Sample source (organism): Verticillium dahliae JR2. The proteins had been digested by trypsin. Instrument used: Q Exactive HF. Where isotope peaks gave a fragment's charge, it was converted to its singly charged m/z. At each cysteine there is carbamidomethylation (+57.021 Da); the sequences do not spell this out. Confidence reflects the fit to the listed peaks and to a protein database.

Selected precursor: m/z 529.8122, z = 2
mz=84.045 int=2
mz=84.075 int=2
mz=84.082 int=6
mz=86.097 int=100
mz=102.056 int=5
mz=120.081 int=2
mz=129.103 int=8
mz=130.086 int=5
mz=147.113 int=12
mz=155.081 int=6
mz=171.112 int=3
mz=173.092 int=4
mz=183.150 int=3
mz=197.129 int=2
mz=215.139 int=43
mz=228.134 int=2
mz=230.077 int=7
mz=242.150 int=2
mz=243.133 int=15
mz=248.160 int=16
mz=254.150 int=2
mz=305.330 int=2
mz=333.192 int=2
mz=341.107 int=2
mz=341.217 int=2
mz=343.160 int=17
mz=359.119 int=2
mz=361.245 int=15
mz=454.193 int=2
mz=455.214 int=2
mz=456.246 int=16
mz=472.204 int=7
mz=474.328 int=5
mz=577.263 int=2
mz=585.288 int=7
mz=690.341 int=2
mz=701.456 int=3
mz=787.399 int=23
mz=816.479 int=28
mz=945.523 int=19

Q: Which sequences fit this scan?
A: IEDNLLITK [strong, 90%]

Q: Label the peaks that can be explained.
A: 84.045: imm. E-H2O, 84.082: imm. K-NH3, 86.097: imm. L/I, 102.056: imm. E, 129.103: y1-H2O+, 130.086: y1-NH3+, 147.113: y1+, 215.139: a2+, 228.134: internal NL, 230.077: internal DN, 243.133: b2+, 248.160: y2+, 341.107: internal EDN-H2O, 341.217: internal NLL, 343.160: internal DNL, 359.119: internal EDN, 361.245: y3+, 454.193: b4-H2O+, 456.246: internal DNLL, 472.204: b4+, 474.328: y4+, 585.288: b5+, 701.456: y6+, 816.479: y7+, 945.523: y8+

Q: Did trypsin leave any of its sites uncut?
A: The peptide contains none.

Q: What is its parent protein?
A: Xaa-Pro aminopeptidase (VDGE_09733, A0A444RK95), residues 429 to 437; the same sequence is also encoded elsewhere (other genes: 1).

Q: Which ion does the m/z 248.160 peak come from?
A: The ion at m/z 248.160 is y2+, corresponding to the last 2 residues (TK), charge 1+.

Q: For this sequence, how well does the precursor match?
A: The error is +7.5 ppm, given a calculated m/z of 529.8082.